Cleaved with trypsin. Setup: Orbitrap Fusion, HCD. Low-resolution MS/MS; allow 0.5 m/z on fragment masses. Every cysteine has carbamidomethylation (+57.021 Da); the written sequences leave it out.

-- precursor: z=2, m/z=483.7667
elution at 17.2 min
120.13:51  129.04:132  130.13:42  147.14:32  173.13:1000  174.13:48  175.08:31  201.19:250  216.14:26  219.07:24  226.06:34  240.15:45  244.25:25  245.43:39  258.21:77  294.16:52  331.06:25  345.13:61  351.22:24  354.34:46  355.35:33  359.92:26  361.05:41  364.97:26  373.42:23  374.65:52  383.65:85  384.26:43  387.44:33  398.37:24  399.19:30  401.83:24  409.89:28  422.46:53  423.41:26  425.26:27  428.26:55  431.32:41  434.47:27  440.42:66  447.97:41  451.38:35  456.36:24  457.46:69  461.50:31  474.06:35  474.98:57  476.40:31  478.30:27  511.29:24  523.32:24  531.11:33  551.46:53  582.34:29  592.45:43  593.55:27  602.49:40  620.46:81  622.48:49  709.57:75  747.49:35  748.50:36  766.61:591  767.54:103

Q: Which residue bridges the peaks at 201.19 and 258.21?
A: The peaks are 57.02 apart, matching glycine (G) with residue mass 57.02.

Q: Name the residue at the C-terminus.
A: That is lysine (K).

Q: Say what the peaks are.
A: 147.14 -> y1 +K, 294.16 -> y2 +F, 422.46 -> y3 +K, 551.46 -> y4 +E, 622.48 -> y5 +A, 709.57 -> y6 +S, 766.61 -> y7 +G, 383.65 -> y7²⁺, 201.19 -> b2 +SL, 258.21 -> b3 +G, 129.04 -> y1-H2O, 748.50 -> y7-H2O, 240.15 -> b3-H2O, 398.37 -> b5-H2O, 173.13 -> a2, 120.13 -> F immonium, 767.54 -> y7 13C

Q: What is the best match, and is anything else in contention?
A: SLGSAEKFK (very high)

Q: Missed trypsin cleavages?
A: 1, located after K7.

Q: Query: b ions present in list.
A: b2 and b3.

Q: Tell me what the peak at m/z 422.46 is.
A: The signal at m/z 422.46 is annotated y3: the last 3 residues (KFK), charge 1+.

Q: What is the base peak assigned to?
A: Identity of m/z 173.13: a2 - the first 2 residues (SL), charge 1+, minus CO.